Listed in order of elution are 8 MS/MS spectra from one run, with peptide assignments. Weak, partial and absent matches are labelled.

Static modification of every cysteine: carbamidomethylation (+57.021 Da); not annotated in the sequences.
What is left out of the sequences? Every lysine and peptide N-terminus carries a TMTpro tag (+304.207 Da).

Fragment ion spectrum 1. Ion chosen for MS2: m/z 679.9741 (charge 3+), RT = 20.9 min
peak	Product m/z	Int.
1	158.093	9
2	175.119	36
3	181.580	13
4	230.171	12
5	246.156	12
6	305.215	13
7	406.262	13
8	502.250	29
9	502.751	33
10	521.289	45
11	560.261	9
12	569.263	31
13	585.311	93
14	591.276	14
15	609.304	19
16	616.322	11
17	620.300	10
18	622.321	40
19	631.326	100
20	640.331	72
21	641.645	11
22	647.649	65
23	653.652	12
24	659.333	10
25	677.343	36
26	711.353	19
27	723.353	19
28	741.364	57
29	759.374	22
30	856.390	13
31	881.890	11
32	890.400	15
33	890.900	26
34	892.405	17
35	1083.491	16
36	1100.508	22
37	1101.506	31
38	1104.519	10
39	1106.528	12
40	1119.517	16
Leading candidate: AETSEDS[Phospho]ASRGETTGR
Reliability: speculative, 25%
Other candidates: AET[Phospho]SEDSASRGETTGR (speculative, 10%); AETSEDSAS[Phospho]RGETTGR (speculative, 10%); AETS[Phospho]EDSASRGETTGR (speculative, 5%)
Observed mass: 2036.900 Da
Peaks accounted for for the leading candidate:
y1: 175.119
y6: 620.300
y1-NH3: 158.093
y7-NH3: 759.374
y10-H3PO4²⁺: 502.250
cleaved tag: 305.215
y10-H3PO4²⁺+i: 502.751

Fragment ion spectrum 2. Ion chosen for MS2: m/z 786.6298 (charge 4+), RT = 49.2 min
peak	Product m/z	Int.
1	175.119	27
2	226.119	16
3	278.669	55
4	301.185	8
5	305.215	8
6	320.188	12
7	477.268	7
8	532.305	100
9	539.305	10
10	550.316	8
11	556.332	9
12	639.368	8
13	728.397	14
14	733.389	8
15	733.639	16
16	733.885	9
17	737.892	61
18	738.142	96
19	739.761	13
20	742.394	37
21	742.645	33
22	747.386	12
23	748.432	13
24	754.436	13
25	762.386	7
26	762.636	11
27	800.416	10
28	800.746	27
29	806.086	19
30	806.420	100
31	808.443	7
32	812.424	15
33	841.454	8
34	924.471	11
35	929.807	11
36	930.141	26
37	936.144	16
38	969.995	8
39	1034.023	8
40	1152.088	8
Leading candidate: SGTPPRQGSITS[Phospho]PQANEQSVT[Phospho]PQRR
Reliability: tentative, 45%
Other candidates: SGTPPRQGS[Phospho]ITSPQANEQSVT[Phospho]PQRR (speculative, 15%); SGT[Phospho]PPRQGSITSPQANEQSVT[Phospho]PQRR (speculative, 15%); SGTPPRQGSIT[Phospho]SPQANEQSVT[Phospho]PQRR (speculative, 5%)
Protein match: Serine/arginine repetitive matrix protein 2 (SRRM2, Q9UQ35)
Organism: Homo sapiens
Observed mass: 3142.490 Da
Peaks accounted for for the leading candidate:
y1: 175.119
y4: 556.332
y4²⁺: 278.669
b3: 550.316
y4-NH3: 539.305
y5-H3PO4: 639.368
y5-H3PO4²⁺: 320.188
y8-H3PO4²⁺: 477.268
b3-H2O: 532.305
b12-H3PO4²⁺: 728.397
cleaved tag: 305.215

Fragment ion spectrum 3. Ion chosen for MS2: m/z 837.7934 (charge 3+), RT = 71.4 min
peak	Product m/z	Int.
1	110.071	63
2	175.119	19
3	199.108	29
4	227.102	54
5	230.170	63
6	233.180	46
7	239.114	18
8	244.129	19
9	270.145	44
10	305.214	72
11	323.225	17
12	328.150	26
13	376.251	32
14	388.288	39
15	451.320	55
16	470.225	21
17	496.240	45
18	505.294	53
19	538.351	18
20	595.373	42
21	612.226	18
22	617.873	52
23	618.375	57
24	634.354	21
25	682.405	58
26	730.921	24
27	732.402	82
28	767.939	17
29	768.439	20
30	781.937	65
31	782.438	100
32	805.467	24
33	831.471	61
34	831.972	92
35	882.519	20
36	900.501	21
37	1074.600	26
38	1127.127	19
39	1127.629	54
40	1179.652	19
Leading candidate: GKGGVTGS[Phospho]PEASISGSK
Reliability: fair, 80%
Other candidates: GKGGVT[Phospho]GSPEASISGSK (speculative, 10%)
Protein match: Neuroblast differentiation-associated protein AHNAK (AHNAK, Q09666)
Organism: Homo sapiens
Observed mass: 2510.358 Da
Peaks accounted for for the leading candidate:
y1: 451.320
y2: 538.351
y3: 595.373
y4: 682.405
y6: 882.519
y9: 1179.652
b8-H3PO4²⁺: 617.873
b10-H3PO4²⁺: 730.921
cleaved tag: 305.214
b8-H3PO4²⁺+i: 618.375

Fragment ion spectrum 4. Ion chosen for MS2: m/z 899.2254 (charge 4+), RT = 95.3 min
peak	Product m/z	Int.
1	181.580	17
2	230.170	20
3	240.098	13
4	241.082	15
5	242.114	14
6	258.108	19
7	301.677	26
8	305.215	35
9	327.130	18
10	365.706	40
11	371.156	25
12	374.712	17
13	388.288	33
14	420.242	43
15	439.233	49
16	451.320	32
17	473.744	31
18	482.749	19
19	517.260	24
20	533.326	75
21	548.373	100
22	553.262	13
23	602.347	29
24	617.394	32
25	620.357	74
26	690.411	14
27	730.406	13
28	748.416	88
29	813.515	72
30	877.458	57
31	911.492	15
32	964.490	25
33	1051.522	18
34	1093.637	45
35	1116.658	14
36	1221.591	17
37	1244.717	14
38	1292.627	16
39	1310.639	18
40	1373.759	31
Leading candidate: DLSQESSSTAPGSEVTIKQEPVS[Phospho]PK
Reliability: firm, 99%
Protein match: Nuclear receptor coactivator 2 (NCOA2, Q15596)
Organism: Homo sapiens
Observed mass: 3592.872 Da
Peaks accounted for:
y1: 451.320
y2: 548.373
y5: 911.492
b1: 420.242
b2: 533.326
b3: 620.357
b4: 748.416
b5: 877.458
b6: 964.490
b7: 1051.522
b10: 1310.639
y3-H3PO4: 617.394
y5-H3PO4: 813.515
y15-H3PO4²⁺: 1093.637
b3-H2O: 602.347
b4-H2O: 730.406
b9-H2O: 1221.591
b10-H2O: 1292.627
int QE-H2O: 240.098
int PGS: 242.114
int QE: 258.108
int PGSE: 371.156
int KQE: 690.411
cleaved tag: 305.215

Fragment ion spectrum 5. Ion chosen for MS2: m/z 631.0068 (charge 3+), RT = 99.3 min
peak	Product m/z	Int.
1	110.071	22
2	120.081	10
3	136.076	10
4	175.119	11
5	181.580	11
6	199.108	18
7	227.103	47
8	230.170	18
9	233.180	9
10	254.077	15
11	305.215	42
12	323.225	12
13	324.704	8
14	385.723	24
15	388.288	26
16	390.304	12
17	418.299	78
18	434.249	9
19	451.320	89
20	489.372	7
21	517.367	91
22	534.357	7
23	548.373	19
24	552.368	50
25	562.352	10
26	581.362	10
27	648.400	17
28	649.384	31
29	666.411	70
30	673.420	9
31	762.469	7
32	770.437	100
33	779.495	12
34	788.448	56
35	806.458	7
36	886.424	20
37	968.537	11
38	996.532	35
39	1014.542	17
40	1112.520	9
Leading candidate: LVSS[Phospho]DPEINTK
Reliability: fair, 65%
Other candidates: LVS[Phospho]SDPEINTK (speculative, 30%)
Protein match: Nuclear migration protein nudC (NUDC, Q9Y266)
Organism: Homo sapiens
Observed mass: 1889.999 Da
Peaks accounted for for the leading candidate:
y1: 451.320
y2: 552.368
y3: 666.411
y4: 779.495
b1: 418.299
b2: 517.367
b5: 886.424
b7: 1112.520
y2-H2O: 534.357
y3-H2O: 648.400
y3-NH3: 649.384
y3-H2O²⁺: 324.704
y4-NH3: 762.469
b4-H3PO4: 673.420
b5-H3PO4: 788.448
b7-H3PO4: 1014.542
a1: 390.304
a2: 489.372
int PE-CO: 199.108
int PE: 227.103
cleaved tag: 305.215

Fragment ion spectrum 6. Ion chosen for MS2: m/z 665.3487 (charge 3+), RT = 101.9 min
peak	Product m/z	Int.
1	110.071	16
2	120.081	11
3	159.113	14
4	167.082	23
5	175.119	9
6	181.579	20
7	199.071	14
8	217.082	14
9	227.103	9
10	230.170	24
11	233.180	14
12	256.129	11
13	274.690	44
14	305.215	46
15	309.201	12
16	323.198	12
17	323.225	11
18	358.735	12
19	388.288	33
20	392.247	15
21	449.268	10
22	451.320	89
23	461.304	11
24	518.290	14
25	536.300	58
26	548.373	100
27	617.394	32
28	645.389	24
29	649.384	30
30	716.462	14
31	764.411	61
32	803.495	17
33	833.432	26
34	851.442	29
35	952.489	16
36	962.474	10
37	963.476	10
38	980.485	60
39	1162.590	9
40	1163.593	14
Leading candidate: SGSLDSELSVS[Phospho]PK
Reliability: firm, 99%
Protein match: A-kinase anchor protein 13 (AKAP13, Q12802)
Organism: Homo sapiens
Observed mass: 1993.024 Da
Peaks accounted for:
y1: 451.320
y2: 548.373
y2²⁺: 274.690
b1: 392.247
b2: 449.268
b3: 536.300
b4: 649.384
b5: 764.411
b6: 851.442
b7: 980.485
y3-H3PO4: 617.394
y3-H3PO4²⁺: 309.201
y4-H3PO4: 716.462
y4-H3PO4²⁺: 358.735
y5-H3PO4: 803.495
b3-H2O: 518.290
b6-H2O: 833.432
b7-H2O: 962.474
b9-H2O: 1162.590
a7: 952.489
int SE-H2O: 199.071
int SE: 217.082
cleaved tag: 305.215
b7-H2O+i: 963.476

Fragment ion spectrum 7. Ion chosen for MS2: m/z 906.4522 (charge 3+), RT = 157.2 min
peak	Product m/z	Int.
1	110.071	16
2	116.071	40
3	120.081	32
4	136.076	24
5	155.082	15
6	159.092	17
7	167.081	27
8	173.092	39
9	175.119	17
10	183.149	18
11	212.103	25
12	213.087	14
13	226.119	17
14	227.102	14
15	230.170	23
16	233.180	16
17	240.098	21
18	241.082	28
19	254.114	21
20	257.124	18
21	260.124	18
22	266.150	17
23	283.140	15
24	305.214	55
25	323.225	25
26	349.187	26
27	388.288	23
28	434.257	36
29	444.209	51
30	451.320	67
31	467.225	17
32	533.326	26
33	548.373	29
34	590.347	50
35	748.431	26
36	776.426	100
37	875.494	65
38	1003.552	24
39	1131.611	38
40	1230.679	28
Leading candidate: EVGWVQQVPNATT[Phospho]PPATLPSSGP
Reliability: fair, 70%
Other candidates: EVGWVQQVPNATTPPAT[Phospho]LPSSGP (speculative, 15%); EVGWVQQVPNAT[Phospho]TPPATLPSSGP (speculative, 15%)
Protein match: Cytoglobin (CYGB, Q8WWM9)
Organism: Homo sapiens
Observed mass: 2716.335 Da
Peaks accounted for for the leading candidate:
y1: 116.071
y2: 173.092
y3: 260.124
y5: 444.209
b1: 434.257
b2: 533.326
b3: 590.347
b4: 776.426
b5: 875.494
b6: 1003.552
b7: 1131.611
b8: 1230.679
y2-H2O: 155.082
a4: 748.431
int PN: 212.103
int QQ: 257.124
int PPA: 266.150
int PNA: 283.140
immonium W: 159.092
cleaved tag: 305.214

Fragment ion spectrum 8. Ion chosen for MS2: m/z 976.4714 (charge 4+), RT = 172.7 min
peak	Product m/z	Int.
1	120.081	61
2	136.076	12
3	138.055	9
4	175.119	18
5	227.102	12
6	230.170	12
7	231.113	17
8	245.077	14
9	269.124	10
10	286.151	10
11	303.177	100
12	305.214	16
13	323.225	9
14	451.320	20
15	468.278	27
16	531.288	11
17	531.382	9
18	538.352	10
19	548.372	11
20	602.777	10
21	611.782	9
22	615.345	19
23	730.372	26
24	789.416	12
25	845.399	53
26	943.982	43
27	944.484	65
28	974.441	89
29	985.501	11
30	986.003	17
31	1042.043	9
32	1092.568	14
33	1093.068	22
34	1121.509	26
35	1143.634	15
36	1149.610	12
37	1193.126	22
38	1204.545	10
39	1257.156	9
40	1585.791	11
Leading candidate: YFDDEFTAQSITIT[Phospho]PPDRYDSLGLLELDQR
Reliability: firm, 99%
Protein match: RAC-beta serine/threonine-protein kinase (AKT2, P31751)
Organism: Homo sapiens
Observed mass: 3901.856 Da
Peaks accounted for:
y1: 175.119
y2: 303.177
y4: 531.288
y10: 1143.634
y13²⁺: 789.416
y16²⁺: 943.982
b1: 468.278
b2: 615.345
b3: 730.372
b4: 845.399
b5: 974.441
b6: 1121.509
y2-NH3: 286.151
y17-H3PO4²⁺: 985.501
y18-H3PO4²⁺: 1042.043
y19-H3PO4²⁺: 1092.568
b7-H2O: 1204.545
int DE: 245.077
immonium F: 120.081
immonium Y: 136.076
cleaved tag: 305.214
y16²⁺+i: 944.484
y17-H3PO4²⁺+i: 986.003
y19-H3PO4²⁺+i: 1093.068

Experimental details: Taxonomy: Homo sapiens. Conditions of this sample: material: cortical organoids. Protease for the digest: trypsin. The instrument was Orbitrap Fusion Lumos, and the fragmentation method was HCD.